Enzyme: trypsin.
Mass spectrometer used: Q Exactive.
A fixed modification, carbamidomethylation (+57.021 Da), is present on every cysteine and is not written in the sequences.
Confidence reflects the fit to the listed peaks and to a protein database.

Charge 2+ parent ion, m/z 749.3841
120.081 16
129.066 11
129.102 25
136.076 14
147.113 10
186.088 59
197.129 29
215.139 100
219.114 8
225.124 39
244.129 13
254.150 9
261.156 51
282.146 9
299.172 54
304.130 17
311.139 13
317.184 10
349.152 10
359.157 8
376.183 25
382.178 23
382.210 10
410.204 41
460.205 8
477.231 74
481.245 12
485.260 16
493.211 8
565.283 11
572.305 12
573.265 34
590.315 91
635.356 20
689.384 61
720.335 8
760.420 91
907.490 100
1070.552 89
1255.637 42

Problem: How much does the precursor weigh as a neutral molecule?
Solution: Computed: 1496.754 Da. Method: (m/z − 1.00728) × 2.

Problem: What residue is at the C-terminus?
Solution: Residue: lysine (K).

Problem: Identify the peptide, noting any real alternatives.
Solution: ELGQYFAVLTDNK - 0.99

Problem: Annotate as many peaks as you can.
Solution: 120.081 (imm(F)), 129.102 (y1-H2O+), 136.076 (imm(Y)), 147.113 (y1+), 186.088 (internal GQ), 215.139 (a2+), 219.114 (internal FA), 225.124 (b2-H2O+), 244.129 (y2-NH3+), 261.156 (y2+), 282.146 (b3-H2O+), 299.172 (internal LGQ), 311.139 (internal YF), 349.152 (internal GQY), 359.157 (y3-NH3+), 376.183 (y3+), 382.178 (internal YFA), 410.204 (b4-H2O+), 460.205 (y4-NH3+), 477.231 (y4+), 481.245 (internal YFAV), 572.305 (y5-H2O+), 573.265 (b5-H2O+), 590.315 (y5+), 689.384 (y6+), 720.335 (b6-H2O+), 760.420 (y7+), 907.490 (y8+), 1070.552 (y9+), 1255.637 (y11+)